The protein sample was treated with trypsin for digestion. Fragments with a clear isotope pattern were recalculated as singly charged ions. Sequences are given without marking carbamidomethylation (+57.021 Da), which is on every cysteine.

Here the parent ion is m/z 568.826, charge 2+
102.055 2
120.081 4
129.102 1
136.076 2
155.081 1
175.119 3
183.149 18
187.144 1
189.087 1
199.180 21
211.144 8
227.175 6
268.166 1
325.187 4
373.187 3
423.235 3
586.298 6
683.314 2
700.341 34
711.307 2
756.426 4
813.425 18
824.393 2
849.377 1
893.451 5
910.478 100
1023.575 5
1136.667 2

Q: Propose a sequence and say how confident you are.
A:
* LLPLNYFTR | very high

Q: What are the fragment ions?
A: 175.119 y1; 423.235 y3; 586.298 y4; 700.341 y5; 813.425 y6; 910.478 y7; 227.175 b2; 683.314 y5-17; 893.451 y7-17; 199.180 a2; 183.149 int. LP-28; 211.144 int. LP; 325.187 int. PLN; 120.081 immonium F; 136.076 immonium Y

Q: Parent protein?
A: Nuclear-pore anchor (LOC104243124, A0A1U7XX72, Nicotiana sylvestris), residues 362 to 370; it is shared, with other genes numbering 4.

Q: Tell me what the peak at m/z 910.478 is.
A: m/z 910.478 = y7; the last 7 residues (PLNYFTR), charge 1+.

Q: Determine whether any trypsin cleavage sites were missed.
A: None.